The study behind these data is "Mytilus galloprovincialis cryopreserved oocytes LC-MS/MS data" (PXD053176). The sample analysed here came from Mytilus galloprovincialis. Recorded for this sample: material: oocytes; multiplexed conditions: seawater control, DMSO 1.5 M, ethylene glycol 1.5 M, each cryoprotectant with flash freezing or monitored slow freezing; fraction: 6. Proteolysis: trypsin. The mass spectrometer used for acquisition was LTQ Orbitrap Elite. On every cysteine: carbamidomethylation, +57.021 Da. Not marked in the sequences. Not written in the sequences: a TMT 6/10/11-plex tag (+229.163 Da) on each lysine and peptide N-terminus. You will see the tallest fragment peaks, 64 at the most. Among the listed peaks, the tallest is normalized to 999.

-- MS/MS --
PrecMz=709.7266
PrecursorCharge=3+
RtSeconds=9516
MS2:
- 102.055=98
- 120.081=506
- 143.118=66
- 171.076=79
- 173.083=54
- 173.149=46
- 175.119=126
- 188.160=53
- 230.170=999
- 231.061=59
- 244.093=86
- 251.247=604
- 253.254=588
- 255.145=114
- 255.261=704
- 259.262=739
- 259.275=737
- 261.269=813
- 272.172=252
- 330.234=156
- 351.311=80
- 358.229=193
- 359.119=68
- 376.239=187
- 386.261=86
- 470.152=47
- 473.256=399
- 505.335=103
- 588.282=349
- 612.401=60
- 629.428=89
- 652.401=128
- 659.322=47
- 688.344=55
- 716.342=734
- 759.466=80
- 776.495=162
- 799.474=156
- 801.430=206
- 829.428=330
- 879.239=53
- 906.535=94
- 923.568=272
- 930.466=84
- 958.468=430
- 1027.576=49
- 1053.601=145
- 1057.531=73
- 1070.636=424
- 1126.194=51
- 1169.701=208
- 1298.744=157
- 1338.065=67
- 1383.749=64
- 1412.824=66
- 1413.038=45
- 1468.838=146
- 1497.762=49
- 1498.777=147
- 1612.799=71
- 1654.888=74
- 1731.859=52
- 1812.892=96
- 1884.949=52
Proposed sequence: QN(deam)DAGLEVFFFKPR
Reliability: 0.99
Monoisotopic mass: 2126.1566 Da | Error: +0.6 ppm | Intensity explained: 57% | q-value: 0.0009 | Protein match: Uncharacterized protein (MGAL_10B011262, A0A8B6BQZ3)
Identified fragments: 102.06 -> immonium E, 120.08 -> immonium F, 175.12 -> y(1), 230.17 -> tag ion, 231.06 -> internal-N(deam)D, 244.09 -> internal-DAG, 255.15 -> y(2)-NH3, 272.17 -> y(2), 330.23 -> a(1), 358.23 -> b(1), 359.12 -> internal-N(deam)DAG, 473.26 -> b(2), 505.34 -> internal-FK, 588.28 -> b(3), 612.40 -> y(3)-NH3, 629.43 -> y(3), 652.40 -> internal-FFK, 659.32 -> b(4), 688.34 -> a(5), 716.34 -> b(5), 759.47 -> y(4)-NH3, 776.50 -> y(4), 799.47 -> internal-FFFK, 801.43 -> a(6), 829.43 -> b(6), 906.54 -> y(5)-NH3, 923.57 -> y(5), 930.47 -> a(7), 958.47 -> b(7), 1053.60 -> y(6)-NH3, 1057.53 -> b(8), 1070.64 -> y(6), 1169.70 -> y(7), 1298.74 -> y(8), 1468.84 -> y(10)